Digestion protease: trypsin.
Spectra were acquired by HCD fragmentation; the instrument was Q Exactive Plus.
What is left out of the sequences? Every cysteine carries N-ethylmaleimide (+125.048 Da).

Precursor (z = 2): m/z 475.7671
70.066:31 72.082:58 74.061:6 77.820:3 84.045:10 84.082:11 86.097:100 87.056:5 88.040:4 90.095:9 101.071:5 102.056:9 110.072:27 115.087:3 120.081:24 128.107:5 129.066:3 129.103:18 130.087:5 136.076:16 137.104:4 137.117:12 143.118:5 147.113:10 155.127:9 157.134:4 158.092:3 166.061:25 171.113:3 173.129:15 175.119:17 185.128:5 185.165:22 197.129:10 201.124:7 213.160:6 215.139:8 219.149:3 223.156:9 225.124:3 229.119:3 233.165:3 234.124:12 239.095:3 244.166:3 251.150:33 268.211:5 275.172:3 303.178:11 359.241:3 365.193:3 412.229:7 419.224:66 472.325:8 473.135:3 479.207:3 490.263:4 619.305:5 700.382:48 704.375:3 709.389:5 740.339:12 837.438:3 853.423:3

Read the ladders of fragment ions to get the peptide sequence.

The precursor m/z of 475.7671 at charge 2+ translates to a neutral mass of 949.520 Da.

Start at 19.018 (water plus a proton) and follow the y series from the C-terminus:
y1 175.119: +156.101 = R
y3 359.241: +184.122 = a gap, perhaps A + L/I
y4 472.325: +113.084 = L/I
y5 700.382: +228.057 = C(+125.05)
y6 837.438: +137.056 = H
From the end of the y ladder to the whole peptide (MH+): 113.09 = L/I

The b series goes from the N-terminus, and its starting value is a proton (1.007):
b2 251.150: +250.143 = a gap, perhaps H + L/I
b3 479.207: +228.057 = C(+125.05)

The steps fix LHCL<gap 184.122>R, where a mass stands for residues that they leave open. Read L as L or I.

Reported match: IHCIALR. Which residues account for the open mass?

184.122: AL, 184.121 by calculation
Total: 949.517 Da calculated, 949.520 Da from the precursor.

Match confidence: 0.99
Fragment annotation: L/I immonium = 86.097; H immonium = 110.072; internal IA-CO = 157.134; y1-NH3 = 158.092; y1 = 175.119; internal IA = 185.128; a2 = 223.156; b2 = 251.150; y3 = 359.241; y6^2 = 419.224; y4 = 472.325; b3 = 479.207; y5 = 700.382; y6 = 837.438